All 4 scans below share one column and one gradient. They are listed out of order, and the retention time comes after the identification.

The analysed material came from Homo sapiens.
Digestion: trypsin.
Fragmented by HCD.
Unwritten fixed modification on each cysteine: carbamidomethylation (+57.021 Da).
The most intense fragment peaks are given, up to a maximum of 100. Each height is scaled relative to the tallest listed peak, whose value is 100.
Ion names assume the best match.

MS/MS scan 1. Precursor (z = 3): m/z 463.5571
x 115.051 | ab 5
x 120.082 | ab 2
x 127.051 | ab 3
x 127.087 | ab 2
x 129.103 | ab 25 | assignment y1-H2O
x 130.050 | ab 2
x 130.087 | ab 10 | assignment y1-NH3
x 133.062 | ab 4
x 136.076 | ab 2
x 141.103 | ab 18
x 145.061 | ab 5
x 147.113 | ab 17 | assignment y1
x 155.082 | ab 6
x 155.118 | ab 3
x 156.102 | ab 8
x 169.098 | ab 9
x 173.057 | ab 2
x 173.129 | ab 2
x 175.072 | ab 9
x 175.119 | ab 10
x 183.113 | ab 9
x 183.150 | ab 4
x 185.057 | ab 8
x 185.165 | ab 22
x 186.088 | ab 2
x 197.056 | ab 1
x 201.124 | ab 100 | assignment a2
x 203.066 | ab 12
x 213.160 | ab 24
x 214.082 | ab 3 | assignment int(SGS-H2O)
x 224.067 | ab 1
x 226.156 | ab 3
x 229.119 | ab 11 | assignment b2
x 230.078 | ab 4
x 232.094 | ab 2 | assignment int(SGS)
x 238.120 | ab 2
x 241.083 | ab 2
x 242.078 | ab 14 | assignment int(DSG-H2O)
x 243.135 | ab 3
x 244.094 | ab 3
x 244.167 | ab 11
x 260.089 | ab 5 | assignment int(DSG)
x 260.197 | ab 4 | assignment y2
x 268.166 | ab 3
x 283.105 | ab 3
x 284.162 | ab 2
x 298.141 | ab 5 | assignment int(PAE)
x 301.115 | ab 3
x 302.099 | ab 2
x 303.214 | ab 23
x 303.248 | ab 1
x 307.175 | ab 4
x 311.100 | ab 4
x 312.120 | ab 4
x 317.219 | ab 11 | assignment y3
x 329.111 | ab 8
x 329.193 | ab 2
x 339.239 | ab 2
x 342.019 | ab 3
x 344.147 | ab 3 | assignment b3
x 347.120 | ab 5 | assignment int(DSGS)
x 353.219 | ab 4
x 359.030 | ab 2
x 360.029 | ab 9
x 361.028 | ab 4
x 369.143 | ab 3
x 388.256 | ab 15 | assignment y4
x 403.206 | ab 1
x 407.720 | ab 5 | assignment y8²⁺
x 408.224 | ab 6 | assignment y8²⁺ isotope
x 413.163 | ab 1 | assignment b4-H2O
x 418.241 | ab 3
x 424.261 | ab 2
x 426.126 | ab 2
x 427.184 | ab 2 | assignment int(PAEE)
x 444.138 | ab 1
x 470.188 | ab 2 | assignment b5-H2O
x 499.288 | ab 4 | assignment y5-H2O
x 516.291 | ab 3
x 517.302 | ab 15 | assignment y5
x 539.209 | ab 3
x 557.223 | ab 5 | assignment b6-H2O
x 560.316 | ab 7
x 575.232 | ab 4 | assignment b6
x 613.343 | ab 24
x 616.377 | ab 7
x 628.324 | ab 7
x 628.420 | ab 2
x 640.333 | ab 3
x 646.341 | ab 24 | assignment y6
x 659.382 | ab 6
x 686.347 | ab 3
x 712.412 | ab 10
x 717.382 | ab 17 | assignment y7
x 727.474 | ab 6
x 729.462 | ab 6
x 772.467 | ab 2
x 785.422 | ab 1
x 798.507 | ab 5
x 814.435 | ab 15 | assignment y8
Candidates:
- DIDSGSPAEEAGLK, probability 0.99
Recorded at 29.6 min

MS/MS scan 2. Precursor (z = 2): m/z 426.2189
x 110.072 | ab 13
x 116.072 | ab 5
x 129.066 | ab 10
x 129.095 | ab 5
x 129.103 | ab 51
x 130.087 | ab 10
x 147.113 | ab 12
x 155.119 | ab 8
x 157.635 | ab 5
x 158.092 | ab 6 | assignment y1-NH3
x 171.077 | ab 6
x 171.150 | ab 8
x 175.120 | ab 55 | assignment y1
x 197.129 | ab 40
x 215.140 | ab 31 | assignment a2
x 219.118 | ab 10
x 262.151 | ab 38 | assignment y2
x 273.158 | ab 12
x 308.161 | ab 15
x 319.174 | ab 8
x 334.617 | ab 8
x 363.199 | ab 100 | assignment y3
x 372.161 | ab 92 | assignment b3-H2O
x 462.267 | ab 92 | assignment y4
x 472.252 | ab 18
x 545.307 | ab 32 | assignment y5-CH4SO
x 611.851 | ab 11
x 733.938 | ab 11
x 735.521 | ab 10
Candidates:
- ELM[Oxidation]VTSR, probability 0.98
Recorded at 22.7 min

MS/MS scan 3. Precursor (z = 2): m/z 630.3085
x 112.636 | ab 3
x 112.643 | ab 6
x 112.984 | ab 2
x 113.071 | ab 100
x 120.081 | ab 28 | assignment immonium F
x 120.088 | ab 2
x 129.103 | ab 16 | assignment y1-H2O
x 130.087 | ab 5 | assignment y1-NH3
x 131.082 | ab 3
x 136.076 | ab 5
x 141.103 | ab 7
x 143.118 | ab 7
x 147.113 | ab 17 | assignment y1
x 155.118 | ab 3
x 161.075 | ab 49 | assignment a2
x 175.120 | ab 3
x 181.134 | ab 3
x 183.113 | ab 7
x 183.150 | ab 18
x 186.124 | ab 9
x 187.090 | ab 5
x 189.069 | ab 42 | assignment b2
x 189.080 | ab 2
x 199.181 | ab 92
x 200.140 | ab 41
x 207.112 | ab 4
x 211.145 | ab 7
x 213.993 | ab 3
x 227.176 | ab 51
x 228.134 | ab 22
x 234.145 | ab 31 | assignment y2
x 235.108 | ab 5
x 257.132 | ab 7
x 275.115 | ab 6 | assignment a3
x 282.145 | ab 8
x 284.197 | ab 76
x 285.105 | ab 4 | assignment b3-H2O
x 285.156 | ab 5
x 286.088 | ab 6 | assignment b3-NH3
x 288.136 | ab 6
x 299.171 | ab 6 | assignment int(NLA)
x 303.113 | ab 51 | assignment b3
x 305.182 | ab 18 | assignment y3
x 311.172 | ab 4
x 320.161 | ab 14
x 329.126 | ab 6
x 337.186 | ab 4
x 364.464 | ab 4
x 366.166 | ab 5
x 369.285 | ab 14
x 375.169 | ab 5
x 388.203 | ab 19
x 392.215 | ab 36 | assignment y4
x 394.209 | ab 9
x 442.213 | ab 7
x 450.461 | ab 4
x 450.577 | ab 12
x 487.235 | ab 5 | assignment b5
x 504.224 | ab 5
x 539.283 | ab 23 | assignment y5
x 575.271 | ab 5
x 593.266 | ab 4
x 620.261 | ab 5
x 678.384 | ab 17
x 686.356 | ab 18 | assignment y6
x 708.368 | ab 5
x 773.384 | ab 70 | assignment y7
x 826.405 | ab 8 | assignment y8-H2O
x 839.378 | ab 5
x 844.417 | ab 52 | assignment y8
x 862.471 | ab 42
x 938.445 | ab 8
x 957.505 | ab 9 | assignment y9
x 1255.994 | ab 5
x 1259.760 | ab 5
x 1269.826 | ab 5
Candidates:
- GMNLASFFSASK, probability 0.99
Recorded at 47.0 min

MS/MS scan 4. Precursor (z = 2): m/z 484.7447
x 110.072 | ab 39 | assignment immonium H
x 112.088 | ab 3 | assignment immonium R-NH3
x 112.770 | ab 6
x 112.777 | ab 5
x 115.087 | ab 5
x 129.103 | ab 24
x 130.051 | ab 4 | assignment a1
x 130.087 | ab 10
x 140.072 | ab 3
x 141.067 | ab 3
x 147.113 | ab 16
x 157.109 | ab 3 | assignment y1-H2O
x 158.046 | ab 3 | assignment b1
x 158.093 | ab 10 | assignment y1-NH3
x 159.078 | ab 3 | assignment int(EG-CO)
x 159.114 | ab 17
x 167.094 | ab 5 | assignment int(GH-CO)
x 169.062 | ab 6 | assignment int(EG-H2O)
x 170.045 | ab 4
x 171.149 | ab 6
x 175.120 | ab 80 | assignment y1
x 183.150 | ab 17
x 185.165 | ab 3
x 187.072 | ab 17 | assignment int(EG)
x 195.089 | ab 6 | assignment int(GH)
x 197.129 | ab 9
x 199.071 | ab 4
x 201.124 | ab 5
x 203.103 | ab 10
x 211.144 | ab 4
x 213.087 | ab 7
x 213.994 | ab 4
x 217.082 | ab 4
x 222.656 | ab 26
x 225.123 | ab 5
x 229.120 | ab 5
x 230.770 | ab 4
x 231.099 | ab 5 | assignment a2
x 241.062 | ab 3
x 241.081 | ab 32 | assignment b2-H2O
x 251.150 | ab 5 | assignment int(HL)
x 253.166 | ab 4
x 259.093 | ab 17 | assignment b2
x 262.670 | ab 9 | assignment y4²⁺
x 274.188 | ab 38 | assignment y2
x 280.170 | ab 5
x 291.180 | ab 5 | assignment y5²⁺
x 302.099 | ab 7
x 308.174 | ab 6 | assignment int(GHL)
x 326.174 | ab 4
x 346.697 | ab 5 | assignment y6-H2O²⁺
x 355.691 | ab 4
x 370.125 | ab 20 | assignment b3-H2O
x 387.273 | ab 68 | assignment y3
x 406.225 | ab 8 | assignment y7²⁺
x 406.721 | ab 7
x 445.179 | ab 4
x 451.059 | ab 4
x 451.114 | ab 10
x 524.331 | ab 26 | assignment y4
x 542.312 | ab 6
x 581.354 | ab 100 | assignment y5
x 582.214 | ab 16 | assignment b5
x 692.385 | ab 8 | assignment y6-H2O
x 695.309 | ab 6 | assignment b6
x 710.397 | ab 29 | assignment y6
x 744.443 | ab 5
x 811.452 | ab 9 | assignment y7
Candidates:
- [Acetyl]-DTEGHLVR, probability 0.99
Recorded at 24.0 min